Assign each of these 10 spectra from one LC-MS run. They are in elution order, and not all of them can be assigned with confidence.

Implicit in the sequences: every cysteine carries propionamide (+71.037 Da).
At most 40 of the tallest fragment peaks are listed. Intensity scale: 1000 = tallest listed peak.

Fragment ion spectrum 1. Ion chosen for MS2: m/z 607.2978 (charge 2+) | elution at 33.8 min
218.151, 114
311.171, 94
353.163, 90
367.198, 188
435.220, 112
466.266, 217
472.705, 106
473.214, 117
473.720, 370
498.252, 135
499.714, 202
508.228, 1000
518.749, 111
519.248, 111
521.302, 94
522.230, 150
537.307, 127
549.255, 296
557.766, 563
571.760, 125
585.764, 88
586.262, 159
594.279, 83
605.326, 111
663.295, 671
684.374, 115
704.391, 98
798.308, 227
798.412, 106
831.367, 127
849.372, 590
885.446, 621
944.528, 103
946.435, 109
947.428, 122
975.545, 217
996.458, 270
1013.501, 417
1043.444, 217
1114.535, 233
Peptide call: VVS[-18.0106]PWNSEDAK (confidence 0.90)
PTMs: dehydration on S3 | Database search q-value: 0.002 | From protein: Pyruvate dehydrogenase E1 component subunit beta, mitochondrial (PDHB, P11177) | Protein's organism: Homo sapiens | Observed mass: 1212.581 Da
Fragment annotation:
y2 218.151
int(S[-18.0106]PW) 353.163
y8(2+) 473.720
y9-17(2+) 499.714
y9(2+) 508.228
y5 549.255
y10(2+) 557.766
y6 663.295
y7-18 831.367
y7 849.372
y8 946.435
b9 996.458
y10 1114.535

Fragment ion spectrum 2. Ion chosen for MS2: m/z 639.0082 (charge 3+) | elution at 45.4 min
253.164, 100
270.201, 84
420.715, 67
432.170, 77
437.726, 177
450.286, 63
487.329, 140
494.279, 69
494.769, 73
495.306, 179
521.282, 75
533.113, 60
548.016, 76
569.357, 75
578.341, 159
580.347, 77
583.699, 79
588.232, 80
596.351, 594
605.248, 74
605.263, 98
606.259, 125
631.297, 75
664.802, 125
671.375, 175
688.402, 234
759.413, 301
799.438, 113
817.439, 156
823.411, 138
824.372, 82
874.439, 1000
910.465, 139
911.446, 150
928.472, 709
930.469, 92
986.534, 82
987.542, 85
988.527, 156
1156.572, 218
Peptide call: not identified
Observed mass: 1914.003 Da

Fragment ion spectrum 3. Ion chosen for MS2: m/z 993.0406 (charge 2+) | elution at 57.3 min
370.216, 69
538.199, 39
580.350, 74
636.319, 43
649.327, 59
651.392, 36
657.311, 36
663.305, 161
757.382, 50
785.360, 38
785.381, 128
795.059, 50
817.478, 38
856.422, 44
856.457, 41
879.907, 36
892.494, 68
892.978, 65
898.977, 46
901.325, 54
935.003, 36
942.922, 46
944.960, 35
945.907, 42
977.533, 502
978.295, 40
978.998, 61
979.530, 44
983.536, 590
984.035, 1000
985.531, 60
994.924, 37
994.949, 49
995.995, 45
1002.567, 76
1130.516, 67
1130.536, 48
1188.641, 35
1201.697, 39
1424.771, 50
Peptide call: NQATQEIAKPSELLTSVR (confidence 0.30)
Observed mass: 1984.067 Da
Fragment annotation:
b12(2+) 649.327
b7 785.381
y7 817.478
b8 856.422
b16(2+) 856.457
y9-18 983.536
parent-18(2+) 984.035

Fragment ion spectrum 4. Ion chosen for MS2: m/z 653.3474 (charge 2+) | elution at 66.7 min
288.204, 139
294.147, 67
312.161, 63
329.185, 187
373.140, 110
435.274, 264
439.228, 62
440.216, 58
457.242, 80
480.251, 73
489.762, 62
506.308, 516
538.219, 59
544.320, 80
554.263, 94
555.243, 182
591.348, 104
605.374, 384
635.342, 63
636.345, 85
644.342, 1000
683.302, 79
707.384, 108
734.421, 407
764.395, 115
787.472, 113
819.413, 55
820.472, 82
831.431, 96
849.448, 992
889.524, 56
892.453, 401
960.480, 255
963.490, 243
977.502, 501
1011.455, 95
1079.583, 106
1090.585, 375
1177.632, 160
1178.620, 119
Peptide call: QSLQDEVAFLR (confidence 0.99)
PTMs: none | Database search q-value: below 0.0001 | From protein: Neurofilament medium polypeptide (NEFM, P07197) | Protein's organism: Homo sapiens | Observed mass: 1304.680 Da
Fragment annotation:
y2 288.204
b3-17 312.161
b3 329.185
y3 435.274
b4-18 439.228
b4-17 440.216
b4 457.242
y8-18(2+) 480.251
y4 506.308
b5-18 554.263
b5-17 555.243
y5 605.374
parent-18(2+) 644.342
b6-18 683.302
y6 734.421
y7-18 831.431
y7 849.448
y8-17 960.480
y8 977.502
y9 1090.585
y10 1177.632

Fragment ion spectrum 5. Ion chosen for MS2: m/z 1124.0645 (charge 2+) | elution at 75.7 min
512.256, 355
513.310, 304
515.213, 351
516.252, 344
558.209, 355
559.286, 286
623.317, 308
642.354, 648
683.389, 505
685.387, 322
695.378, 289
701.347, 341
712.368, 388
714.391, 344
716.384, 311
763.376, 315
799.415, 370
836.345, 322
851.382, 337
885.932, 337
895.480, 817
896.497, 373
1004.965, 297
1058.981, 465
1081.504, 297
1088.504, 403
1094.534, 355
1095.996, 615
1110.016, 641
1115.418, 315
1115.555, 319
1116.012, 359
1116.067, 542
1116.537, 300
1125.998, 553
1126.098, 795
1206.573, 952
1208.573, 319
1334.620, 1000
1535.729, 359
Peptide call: ATNIELATVQPGQNFHMFTK (confidence 0.60)
Observed mass: 2246.114 Da
Fragment annotation:
b6 642.354
b7-18 695.378
b9-18 895.480
parent-17(2+) 1115.555
y10 1206.573
y11 1334.620

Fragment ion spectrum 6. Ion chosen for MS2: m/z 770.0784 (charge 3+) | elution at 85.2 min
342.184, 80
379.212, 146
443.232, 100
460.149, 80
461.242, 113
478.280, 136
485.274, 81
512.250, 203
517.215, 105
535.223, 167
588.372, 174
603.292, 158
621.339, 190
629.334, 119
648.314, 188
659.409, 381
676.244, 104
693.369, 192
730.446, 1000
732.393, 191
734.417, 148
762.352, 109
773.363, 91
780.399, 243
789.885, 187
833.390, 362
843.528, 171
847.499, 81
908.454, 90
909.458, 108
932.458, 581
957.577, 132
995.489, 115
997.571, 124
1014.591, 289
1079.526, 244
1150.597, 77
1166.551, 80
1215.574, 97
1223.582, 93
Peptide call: [-18.0106]-EQASHLGGAVFSGAGNIAAATGLVK (confidence 0.65)
Observed mass: 2307.213 Da
Fragment annotation:
b5-18 517.215
b5 535.223
y6 588.372
b13-18(2+) 603.292
b6 648.314
y7 659.409
y8 730.446
b8 762.352
b17(2+) 789.885
b9 833.390
y9 843.528
b10 932.458
y10 957.577
y11-17 997.571
y11 1014.591
b11 1079.526
b12 1166.551
b13 1223.582

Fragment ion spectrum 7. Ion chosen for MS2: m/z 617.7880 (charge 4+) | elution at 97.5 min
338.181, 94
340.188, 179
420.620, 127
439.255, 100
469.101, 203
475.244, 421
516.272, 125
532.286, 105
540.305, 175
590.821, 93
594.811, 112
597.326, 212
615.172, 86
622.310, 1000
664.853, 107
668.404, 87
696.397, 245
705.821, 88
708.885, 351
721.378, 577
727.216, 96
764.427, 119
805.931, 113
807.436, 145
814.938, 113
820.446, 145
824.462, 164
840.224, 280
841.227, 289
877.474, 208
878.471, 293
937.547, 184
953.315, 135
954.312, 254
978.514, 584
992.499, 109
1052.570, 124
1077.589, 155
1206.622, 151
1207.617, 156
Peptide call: GIEDEQDLVPLEVTGVVFHYR and an iron(III) ion in place of three protons (+52.911 Da), position not fixed by the fragments (confidence 0.90)
From protein: Neurocan core protein (NCAN, O14594) | Protein's organism: Homo sapiens | Observed mass: 2467.123 Da
Fragment annotation:
y2 338.181
int(PLE) 340.188
int(VPLE) 439.255
y3 475.244
int(PLEVT) 540.305
y10-18(2+) 594.811
int(PLEVTG) 597.326
y4 622.310
y12(2+) 708.885
y5 721.378
y6 820.446
b7 840.224
b7 iso1 841.227
y7 877.474
b8 953.315
y8 978.514
y17-17(2+) 992.499
y9 1077.589
y10 1206.622
y10 iso1 1207.617

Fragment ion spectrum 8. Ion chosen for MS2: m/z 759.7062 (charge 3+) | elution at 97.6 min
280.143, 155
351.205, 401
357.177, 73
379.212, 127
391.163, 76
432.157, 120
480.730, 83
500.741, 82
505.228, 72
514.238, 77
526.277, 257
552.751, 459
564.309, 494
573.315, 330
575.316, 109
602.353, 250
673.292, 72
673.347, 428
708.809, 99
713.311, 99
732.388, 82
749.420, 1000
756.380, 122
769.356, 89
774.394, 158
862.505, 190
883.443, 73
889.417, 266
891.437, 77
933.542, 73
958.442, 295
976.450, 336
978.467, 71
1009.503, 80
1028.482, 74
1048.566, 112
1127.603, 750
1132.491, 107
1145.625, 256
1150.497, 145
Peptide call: AAHVFFTDSCPD[-18.0106]ALFNELVK (confidence 0.70); AAHVFFTDS[-18.0106]CPDALFNELVK (confidence 0.05)
Observed mass: 2276.097 Da
Fragment annotation (top candidate):
b3 280.143
int(NEL) 357.177
b4 379.212
int(FNE) 391.163
b5 526.277
y10(2+) 564.309
y5 602.353
b6 673.347
y6-17 732.388
y6 749.420
b7-18 756.380
b7 774.394
y7 862.505
b8 889.417
y8 933.542
b9-18 958.442
b9 976.450
y10 1127.603
b10-18 1132.491
b10 1150.497

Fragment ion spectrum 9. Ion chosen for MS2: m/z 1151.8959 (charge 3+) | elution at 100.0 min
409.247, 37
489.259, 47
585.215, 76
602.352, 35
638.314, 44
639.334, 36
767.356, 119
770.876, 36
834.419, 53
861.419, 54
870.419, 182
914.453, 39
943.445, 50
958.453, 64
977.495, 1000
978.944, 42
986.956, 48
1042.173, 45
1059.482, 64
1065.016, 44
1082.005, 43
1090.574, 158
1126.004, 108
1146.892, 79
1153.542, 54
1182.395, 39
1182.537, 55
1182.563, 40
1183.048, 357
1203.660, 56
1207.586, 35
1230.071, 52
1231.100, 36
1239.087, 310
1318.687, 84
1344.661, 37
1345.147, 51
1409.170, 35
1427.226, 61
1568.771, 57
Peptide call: [+27.9949]-GFDPSSPVLHELTFQAMSYDLLPIENDVYK (confidence 0.10); GFDPS[+27.9949]SPVLHELTFQAMSYDLLPIENDVYK (confidence 0.05); GFDPSS[+27.9949]PVLHELTFQAMSYDLLPIENDVYK (confidence 0.05)
Observed mass: 3452.666 Da
Fragment annotation (top candidate):
y3 409.247
y5 638.314
y6 767.356
b17(2+) 943.445
y8 977.495
b18(2+) 986.956
b19-18(2+) 1059.482
y18-18(2+) 1065.016
y9 1090.574
b20(2+) 1126.004
b21(2+) 1182.537
y10 1203.660
b22-18(2+) 1230.071
b22(2+) 1239.087
y11 1318.687
y13 1568.771

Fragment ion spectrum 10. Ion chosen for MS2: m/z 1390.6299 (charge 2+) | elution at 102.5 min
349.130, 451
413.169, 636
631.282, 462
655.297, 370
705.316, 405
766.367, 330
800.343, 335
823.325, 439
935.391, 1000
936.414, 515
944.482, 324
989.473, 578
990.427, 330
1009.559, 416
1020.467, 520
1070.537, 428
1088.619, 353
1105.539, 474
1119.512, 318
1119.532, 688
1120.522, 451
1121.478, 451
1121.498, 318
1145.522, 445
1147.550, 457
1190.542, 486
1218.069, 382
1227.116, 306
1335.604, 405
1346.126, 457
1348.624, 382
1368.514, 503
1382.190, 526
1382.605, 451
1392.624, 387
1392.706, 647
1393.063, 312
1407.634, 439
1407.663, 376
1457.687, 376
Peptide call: FDTEEEAIAIANAADVGLAGYFYSQD (confidence 0.30)
Observed mass: 2779.245 Da
Fragment annotation:
y3 349.130
b8 935.391
b10 1119.512
b11 1190.542

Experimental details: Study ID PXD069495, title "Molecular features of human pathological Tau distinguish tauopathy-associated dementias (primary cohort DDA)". In terms of species, the sample is from Homo sapiens. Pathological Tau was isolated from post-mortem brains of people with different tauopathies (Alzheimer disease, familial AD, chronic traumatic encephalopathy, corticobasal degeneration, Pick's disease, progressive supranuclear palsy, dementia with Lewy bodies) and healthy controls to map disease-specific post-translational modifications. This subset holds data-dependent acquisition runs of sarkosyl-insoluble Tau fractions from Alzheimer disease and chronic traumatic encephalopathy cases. Conditions of this sample: material: cerebral cortex; clinical group: chronic traumatic encephalopathy; extract: sarkosyl-insoluble fraction. The peptides result from digestion with trypsin. The instrument was timsTOF Pro.